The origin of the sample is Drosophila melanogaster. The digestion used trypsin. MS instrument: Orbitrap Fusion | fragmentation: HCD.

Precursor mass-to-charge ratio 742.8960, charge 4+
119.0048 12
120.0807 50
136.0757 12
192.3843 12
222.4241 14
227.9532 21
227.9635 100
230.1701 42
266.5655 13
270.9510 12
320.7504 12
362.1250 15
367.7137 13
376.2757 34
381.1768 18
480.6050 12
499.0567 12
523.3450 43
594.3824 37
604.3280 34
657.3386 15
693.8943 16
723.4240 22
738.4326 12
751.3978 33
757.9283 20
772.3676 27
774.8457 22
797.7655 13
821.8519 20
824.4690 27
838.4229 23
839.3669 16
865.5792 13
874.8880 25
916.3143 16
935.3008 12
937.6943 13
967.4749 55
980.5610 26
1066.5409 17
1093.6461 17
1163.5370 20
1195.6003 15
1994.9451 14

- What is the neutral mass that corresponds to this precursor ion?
  Subtract 1.00728 from the m/z and multiply the result by 4: 2967.555 Da.

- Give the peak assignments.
  y1 +K(+229.16) (376.28); y2 +F (523.35); y3 +A (594.38); y4 +E (723.42); y5 +T (824.47); y7 +GV (980.56); y8 +L (1093.65); b3 +(+229.16)-STW (604.33); b4 +F (751.40); b5 +S (838.42); b6 +E (967.47); b7 +V (1066.54); internal PPDA (381.18); immonium F (120.08); intact tag (230.17)

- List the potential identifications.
  (+229.16)-STWFSEVQMGPPDAILGVTEAFK(+229.16)
Probability: 99%

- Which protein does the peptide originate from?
  Aspartate aminotransferase (Got2-RA, H5V866), residues 32 to 54 (not unique: other genes encoding it, 1).

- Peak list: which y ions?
  y1, y2, y3, y4, y5, y7 and y8.

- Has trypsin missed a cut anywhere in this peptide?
  None present.